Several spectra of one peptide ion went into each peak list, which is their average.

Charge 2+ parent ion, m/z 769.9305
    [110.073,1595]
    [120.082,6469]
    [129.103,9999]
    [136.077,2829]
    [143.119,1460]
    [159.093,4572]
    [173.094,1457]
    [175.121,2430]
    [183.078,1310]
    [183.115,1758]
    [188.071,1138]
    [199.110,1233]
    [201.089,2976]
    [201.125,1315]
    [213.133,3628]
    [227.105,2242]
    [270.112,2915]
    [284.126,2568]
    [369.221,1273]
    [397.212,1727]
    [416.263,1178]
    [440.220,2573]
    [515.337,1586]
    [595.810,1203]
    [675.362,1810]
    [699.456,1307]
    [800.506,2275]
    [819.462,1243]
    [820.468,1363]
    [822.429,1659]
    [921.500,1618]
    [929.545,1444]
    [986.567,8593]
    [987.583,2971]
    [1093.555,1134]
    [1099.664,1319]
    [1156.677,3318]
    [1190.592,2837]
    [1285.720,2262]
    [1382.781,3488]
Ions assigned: a_1 (129.103); internal TA (173.094); y_1 (175.121); internal PE-CO (199.110); internal PE (227.105); internal PEG (284.126); internal PEGI (397.212); y_3 (416.263); b_4 (440.220); y_4 (515.337); y_6 (699.456); y_7 (800.506); y_8 (929.545); y_9 (986.567); y_9 iso1 (987.583); y_10 (1099.664); y_11 (1156.677); y_12 (1285.720); y_13 (1382.781)
Assignment: [Carbamidomethyl]-VPEGIGETAIVQIR
Posterior probability: 99%
Close rivals: none found
Molecular formula: C67H115N19O22
Calculated monoisotopic mass: 1537.8464 Da
Intensity explained: 54%
Bonds covered: 11 of 13
Order taken from the database: A9-I10, Q12-I13

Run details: The sample was prepared from Escherichia coli. Fragmented by HCD.